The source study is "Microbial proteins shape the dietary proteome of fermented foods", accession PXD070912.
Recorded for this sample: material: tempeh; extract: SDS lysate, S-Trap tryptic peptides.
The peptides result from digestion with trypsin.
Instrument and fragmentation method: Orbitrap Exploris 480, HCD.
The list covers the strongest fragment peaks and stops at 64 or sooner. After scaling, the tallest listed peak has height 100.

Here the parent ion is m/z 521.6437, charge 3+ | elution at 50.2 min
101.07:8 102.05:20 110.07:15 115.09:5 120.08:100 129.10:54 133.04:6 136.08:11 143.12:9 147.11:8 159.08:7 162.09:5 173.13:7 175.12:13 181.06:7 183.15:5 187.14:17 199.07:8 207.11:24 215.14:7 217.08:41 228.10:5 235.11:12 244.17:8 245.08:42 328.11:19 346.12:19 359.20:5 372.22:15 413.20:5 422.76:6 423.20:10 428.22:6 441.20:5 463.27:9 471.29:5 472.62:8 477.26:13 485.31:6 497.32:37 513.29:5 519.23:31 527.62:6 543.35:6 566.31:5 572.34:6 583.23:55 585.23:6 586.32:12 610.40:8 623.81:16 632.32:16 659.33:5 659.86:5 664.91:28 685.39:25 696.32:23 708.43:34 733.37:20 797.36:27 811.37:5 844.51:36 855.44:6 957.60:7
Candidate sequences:
1. FSGSVKLPHIPRPK, probability 0.99
Modified residues: none; Elemental formula: C73H119N21O17; Calculated monoisotopic mass: 1561.9093 Da; Precursor error: -0.0 ppm; Bonds covered: 9 of 13; Observed mass: 1561.909 Da; Order not shown by the fragments: G3-V5, P8-H9, P11-R12
Explained peaks:
| m/z | ion |
|---|---|
| 147.11 | y1 |
| 244.17 | y2 |
| 497.32 | y4 |
| 610.40 | y5 |
| 844.51 | y7 |
| 422.76 | y7++ |
| 957.60 | y8 |
| 543.35 | y9++ |
| 664.91 | y12++ |
| 708.43 | y13++ |
| 472.62 | y13+++ |
| 235.11 | b2 |
| 477.26 | b9++ |
| 129.10 | y1-H2O |
| 207.11 | a2 |
| 110.07 | imm. H |
| 120.08 | imm. F |
Likely also present: TGSIVDVPAGK, charge 2, m/z 522.29; its peaks: b2 159.08, y4 372.22, y5 471.29, y6 586.32, y7 685.39